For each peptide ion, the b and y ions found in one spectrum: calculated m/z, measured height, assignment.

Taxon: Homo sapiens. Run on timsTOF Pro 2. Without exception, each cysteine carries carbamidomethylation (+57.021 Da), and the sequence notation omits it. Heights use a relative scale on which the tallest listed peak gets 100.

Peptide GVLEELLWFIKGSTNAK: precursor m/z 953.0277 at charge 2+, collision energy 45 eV
399.224 50 b4
433.241 32 y4
520.273 27 y5
528.266 60 b5
577.294 100 y6
641.350 93 b6
705.389 70 y7
754.435 70 b7
818.473 36 y8
940.514 20 b8
965.541 39 y9
1087.582 51 b9
1151.621 86 y10
1264.705 49 y11
1328.761 23 b11
1377.789 18 y12
1635.874 28 y14

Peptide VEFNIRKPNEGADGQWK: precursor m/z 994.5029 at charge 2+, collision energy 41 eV
490.230 94 b4
518.272 74 y4
759.415 73 b6
887.510 67 b7
890.400 100 y8
1101.496 95 y10

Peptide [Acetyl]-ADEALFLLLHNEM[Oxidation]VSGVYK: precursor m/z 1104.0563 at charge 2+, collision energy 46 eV
542.246 100 b5
553.298 78 y5
652.366 54 y6
689.314 92 b6
799.402 92 y7
802.398 53 b7
915.482 61 b8
1292.630 74 y11

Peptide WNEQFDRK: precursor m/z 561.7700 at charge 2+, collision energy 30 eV
303.214 57 y2
430.172 55 b3
558.231 22 b4
565.309 59 y4
693.368 100 y5
820.326 31 b6
822.410 64 y6
936.453 56 y7
976.427 40 b7

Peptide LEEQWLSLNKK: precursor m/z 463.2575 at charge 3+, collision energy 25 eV
275.208 65 y2
389.251 7 y3
500.235 46 b4
573.319 52 y9++
589.367 47 y5
637.841 100 y10++
686.314 60 b5
702.451 71 y6
888.530 34 y7

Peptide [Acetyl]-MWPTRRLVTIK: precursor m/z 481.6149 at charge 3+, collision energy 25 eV
435.724 76 b6++
457.190 5 b3
460.313 39 y4
541.800 61 b8++
542.353 68 y9++
592.324 100 b9++
635.393 52 y10++
648.866 100 b10++
1082.593 14 b8

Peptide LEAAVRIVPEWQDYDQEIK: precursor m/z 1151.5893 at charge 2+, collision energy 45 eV
260.197 100 y2
517.298 84 y4
795.388 94 y6
852.530 70 b8
1507.790 9 b13

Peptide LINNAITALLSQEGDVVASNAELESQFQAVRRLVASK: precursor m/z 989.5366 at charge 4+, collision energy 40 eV
227.175 47 b2
341.218 24 b3
455.261 45 b4
526.298 19 b5
639.382 46 b6
740.430 36 b7
811.467 44 b8
924.551 29 b9
966.537 31 y17++
1023.558 36 y18++
1037.635 31 b10
1067.074 100 y19++
1102.593 76 y20++
1152.127 56 y21++
1201.661 29 y22++
1287.685 27 y24++
1352.207 28 y25++
1459.752 31 y27++
1553.817 26 b15

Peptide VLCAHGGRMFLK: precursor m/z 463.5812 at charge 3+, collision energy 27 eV
260.197 53 y2
473.258 96 y8++
491.739 41 b9++
508.777 86 y9++
581.286 45 b5
588.792 100 y10++
645.334 87 y11++
751.428 44 y6
808.450 59 y7
945.509 44 y8
1016.546 4 y9

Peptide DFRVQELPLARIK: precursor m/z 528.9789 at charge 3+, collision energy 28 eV
323.669 7 b5++
349.240 37 y6++
388.190 12 b6++
416.298 14 y3
419.204 9 b3
444.732 10 b7++
470.303 10 y8++
487.335 13 y4
493.259 13 b8++
518.272 10 b4
585.319 8 b10++
600.419 16 y5
646.331 11 b5
663.370 7 b11++
697.472 100 y6
775.373 67 b6
810.556 5 y7
888.457 12 b7
939.599 4 y8
1098.594 8 b9

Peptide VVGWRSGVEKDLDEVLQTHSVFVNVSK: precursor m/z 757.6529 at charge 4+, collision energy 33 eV
447.256 8 y4
546.325 16 y5
559.304 52 y10++
623.333 17 y11++
663.862 81 b12++
679.875 69 y12++
693.393 80 y6
729.409 59 y13++
785.897 73 b14++
792.461 56 y7
835.431 71 b15++
841.468 41 b8
851.444 100 y15++
879.493 41 y8
891.973 70 b16++
907.986 8 y16++
965.499 84 y17++
970.510 62 b9
1006.526 67 b18++
1016.552 41 y9
1117.600 44 y10
1213.632 8 b11
1215.629 35 y22++
1291.174 50 b23++
1358.743 27 y12